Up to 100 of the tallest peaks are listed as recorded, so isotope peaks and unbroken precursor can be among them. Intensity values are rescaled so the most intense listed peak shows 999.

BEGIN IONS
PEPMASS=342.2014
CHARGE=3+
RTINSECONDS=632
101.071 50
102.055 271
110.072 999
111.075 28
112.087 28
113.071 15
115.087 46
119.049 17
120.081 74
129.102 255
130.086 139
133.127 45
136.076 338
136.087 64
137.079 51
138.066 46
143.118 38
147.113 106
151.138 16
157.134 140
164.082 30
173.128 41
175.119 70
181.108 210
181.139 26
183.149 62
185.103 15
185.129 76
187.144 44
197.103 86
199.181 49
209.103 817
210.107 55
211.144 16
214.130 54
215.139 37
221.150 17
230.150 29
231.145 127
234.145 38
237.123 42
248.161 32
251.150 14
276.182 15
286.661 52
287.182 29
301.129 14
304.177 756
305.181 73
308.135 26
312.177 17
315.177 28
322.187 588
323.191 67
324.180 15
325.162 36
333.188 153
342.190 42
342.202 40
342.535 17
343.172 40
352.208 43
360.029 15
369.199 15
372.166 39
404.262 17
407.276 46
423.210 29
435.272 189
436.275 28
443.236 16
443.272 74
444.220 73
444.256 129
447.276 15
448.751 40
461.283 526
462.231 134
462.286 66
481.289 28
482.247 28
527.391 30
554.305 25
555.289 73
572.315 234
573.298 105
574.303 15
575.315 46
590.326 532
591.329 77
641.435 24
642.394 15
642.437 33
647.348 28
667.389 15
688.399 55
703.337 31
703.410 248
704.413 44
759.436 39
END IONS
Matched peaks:
110.072: imm(H)
209.103: b2
304.177: b3-H2O
322.187: b3
590.326: y5
461.283: y4
102.055: imm(E)
129.102: y1-H2O
703.410: y6
572.315: y5-H2O
181.108: a2
435.272: b4
157.134: internal-AL-CO
130.086: y1-NH3
444.256: y4-NH3
231.145: y4 2+
147.113: y1
573.298: y5-NH3
591.329: y5 iso1
185.129: internal-AL
443.272: y4-H2O
444.220: internal-EGRT
305.181: b3-H2O iso1
323.191: b3 iso1
462.286: y4 iso1
210.107: b2 iso1
214.130: internal-GR
286.661: y5-H2O 2+
407.276: a4
704.413: y6 iso1
352.208: y6 2+
342.202: prec 3+
343.172: internal-EGR
325.162: internal-EGR-H2O
248.161: y2
230.150: y2-H2O
436.275: b4 iso1
315.177: internal-GRT
112.087: imm(R-NH3)
111.075: imm(H) iso1
342.535: prec 3+ iso1
404.262: y3
574.303: y5-NH3 iso1
Assignment: HALLEGRTK
Match confidence: 99%
Chemical formula: C44H77N15O13
Theoretical neutral mass: 1023.5825 Da
From protein: Alpha-2-macroglobulin receptor-associated protein (LRPAP1, P30533)
Location: 324-332
Stretches of unproven order: H1-A2

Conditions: Sample: Homo sapiens. Sample conditions: material: T lymphocyte nuclei; silac mix: resting vs IL-2 stimulated 5 min. Proteins were cut into peptides with trypsin. Dissociation method: HCD.